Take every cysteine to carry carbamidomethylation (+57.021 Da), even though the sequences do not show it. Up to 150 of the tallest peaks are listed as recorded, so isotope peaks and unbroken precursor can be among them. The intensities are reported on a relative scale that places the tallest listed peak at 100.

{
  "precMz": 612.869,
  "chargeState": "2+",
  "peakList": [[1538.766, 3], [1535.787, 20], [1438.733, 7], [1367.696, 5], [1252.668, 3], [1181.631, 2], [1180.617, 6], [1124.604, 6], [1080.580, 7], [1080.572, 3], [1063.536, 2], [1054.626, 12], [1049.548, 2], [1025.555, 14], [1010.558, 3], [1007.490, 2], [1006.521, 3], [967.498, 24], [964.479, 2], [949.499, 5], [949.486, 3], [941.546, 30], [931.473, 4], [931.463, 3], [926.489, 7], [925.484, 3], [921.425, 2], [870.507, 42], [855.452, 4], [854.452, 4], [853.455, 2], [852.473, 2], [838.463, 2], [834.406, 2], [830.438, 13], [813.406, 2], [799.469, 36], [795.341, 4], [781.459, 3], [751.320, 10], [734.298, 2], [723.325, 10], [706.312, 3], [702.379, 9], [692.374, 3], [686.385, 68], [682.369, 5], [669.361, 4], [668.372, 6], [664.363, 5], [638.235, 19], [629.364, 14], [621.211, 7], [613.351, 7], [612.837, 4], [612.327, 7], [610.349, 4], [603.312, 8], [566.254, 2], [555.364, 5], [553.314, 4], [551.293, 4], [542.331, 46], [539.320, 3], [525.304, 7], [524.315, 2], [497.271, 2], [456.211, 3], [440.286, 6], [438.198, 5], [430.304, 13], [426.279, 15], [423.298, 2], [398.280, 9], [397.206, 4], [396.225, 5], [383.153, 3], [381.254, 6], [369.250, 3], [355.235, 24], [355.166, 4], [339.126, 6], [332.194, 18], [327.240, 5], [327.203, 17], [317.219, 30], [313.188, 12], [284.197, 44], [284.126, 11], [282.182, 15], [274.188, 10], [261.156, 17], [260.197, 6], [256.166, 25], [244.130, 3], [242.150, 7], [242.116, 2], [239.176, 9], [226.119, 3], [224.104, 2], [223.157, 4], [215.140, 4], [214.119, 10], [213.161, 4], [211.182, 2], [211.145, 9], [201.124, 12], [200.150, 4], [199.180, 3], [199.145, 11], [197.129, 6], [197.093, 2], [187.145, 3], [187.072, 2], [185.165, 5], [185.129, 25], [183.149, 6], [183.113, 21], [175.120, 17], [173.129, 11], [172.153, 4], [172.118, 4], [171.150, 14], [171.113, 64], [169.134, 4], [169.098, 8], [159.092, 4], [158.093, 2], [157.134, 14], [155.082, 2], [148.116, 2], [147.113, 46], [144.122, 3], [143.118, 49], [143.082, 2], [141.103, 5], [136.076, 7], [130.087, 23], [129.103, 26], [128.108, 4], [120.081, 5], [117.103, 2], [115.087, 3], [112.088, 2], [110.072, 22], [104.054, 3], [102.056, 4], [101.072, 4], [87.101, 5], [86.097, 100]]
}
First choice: AVLAALGSPLANK (prob. 99%)
PTMs: none
Formula: C55H97N15O16
Monoisotopic mass: 1223.7238 Da
Explained intensity: 56%
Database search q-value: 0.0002
Taxon: Streptomyces rimosus
Peak annotations:
86.097  Imm-L/I
87.101  Imm-L/I 13C
115.087  int AA-CO
129.103  y1-H2O
130.087  y1-NH3
143.082  int AA
143.118  a2
144.122  a2 13C
147.113  y1
148.116  y1 13C
157.134  int LA-CO
171.113  b2
172.118  b2 13C
183.149  int PL-CO
185.129  int LA
185.165  int VL-CO
211.145  int PL
213.161  int VL
224.104  int GSP-H2O
242.116  int GSP
242.150  int ALG
244.130  y2-NH3
256.166  int LAA
261.156  y2
282.182  int PLA
284.197  b3
313.188  int AALG
327.240  a4
332.194  y3
355.235  b4
369.250  int LAAL
396.225  int PLAN
525.304  y5-NH3
542.331  y5
629.364  y6
668.372  y7-H2O
669.361  y7-NH3
686.385  y7
781.459  y8-H2O
799.469  y8
870.507  y9
941.546  y10
1054.626  y11

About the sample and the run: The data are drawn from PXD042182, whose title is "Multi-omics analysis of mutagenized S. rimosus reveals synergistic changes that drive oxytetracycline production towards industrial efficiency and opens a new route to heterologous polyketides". The sample comes from Streptomyces rimosus subsp. rimosus. Recorded for this sample: material: cells. Protease: trypsin. Acquisition instrument: Q Exactive HF. Fragment m/z values are singly charged equivalents where a charge could be assigned, and as recorded otherwise.